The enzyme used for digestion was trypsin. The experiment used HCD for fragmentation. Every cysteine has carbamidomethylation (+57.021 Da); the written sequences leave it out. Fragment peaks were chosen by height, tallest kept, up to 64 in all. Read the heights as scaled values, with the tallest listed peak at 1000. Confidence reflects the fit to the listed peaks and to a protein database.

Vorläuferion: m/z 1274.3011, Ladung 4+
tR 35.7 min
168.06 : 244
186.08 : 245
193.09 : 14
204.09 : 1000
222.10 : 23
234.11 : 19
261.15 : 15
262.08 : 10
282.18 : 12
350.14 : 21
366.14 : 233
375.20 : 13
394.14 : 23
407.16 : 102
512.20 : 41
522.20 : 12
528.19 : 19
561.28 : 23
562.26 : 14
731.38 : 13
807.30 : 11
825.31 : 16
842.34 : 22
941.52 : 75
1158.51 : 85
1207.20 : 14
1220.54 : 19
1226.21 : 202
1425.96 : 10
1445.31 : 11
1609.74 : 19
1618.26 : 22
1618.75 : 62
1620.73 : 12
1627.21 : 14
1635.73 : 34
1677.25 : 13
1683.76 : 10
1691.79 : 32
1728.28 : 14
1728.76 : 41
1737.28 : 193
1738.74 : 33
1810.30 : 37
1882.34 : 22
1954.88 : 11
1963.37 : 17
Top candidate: unknown
Precursor neutral mass: 5093.175 Da